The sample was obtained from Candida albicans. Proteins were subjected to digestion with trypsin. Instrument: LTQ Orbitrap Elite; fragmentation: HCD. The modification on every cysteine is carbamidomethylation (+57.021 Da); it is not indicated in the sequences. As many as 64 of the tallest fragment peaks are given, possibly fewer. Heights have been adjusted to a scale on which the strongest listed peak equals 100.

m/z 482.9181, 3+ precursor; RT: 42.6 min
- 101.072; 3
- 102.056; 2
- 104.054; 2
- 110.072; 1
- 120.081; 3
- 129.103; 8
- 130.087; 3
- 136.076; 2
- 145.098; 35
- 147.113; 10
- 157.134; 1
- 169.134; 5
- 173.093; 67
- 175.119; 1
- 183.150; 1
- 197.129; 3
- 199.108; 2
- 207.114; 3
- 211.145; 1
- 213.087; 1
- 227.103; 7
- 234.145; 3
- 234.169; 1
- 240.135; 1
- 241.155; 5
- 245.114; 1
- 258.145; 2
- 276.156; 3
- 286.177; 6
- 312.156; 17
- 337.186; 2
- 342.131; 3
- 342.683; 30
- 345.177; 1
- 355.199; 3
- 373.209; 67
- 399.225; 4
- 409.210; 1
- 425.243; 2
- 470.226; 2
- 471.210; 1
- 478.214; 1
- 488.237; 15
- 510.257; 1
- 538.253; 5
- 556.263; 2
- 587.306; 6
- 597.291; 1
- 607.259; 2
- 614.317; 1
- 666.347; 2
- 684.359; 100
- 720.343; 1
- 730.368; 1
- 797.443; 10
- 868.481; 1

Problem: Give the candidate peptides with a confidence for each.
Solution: LNKEEILEDESK (99%)

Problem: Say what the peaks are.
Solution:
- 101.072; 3 n/a
- 102.056; 2 imm. E
- 104.054; 2 n/a
- 110.072; 1 n/a
- 120.081; 3 n/a
- 129.103; 8 y1-H2O
- 130.087; 3 y1-NH3
- 136.076; 2 n/a
- 145.098; 35 n/a
- 147.113; 10 y1
- 157.134; 1 n/a
- 169.134; 5 n/a
- 173.093; 67 y3-H2O²⁺
- 175.119; 1 n/a
- 183.150; 1 n/a
- 197.129; 3 n/a
- 199.108; 2 n/a
- 207.114; 3 n/a
- 211.145; 1 n/a
- 213.087; 1 n/a
- 227.103; 7 n/a
- 234.145; 3 y2
- 234.169; 1 n/a
- 240.135; 1 n/a
- 241.155; 5 n/a
- 245.114; 1 n/a
- 258.145; 2 n/a
- 276.156; 3 n/a
- 286.177; 6 n/a
- 312.156; 17 n/a
- 337.186; 2 n/a
- 342.131; 3 n/a
- 342.683; 30 n/a
- 345.177; 1 y3-H2O
- 355.199; 3 b6-H2O²⁺
- 373.209; 67 n/a
- 399.225; 4 n/a
- 409.210; 1 n/a
- 425.243; 2 n/a
- 470.226; 2 n/a
- 471.210; 1 n/a
- 478.214; 1 y4
- 488.237; 15 n/a
- 510.257; 1 n/a
- 538.253; 5 n/a
- 556.263; 2 n/a
- 587.306; 6 n/a
- 597.291; 1 b5-NH3
- 607.259; 2 y5
- 614.317; 1 b5
- 666.347; 2 n/a
- 684.359; 100 n/a
- 720.343; 1 y6
- 730.368; 1 n/a
- 797.443; 10 n/a
- 868.481; 1 n/a

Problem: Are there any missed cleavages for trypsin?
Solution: 1, C-terminal to K3.

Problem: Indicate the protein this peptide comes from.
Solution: Small ribosomal subunit protein uS4m (CAALFM_CR04140WA, Q5A6Q6), residues 363 to 374.

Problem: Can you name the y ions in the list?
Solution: y1, y2, y4, y5 and y6.

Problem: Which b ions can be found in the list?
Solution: b5.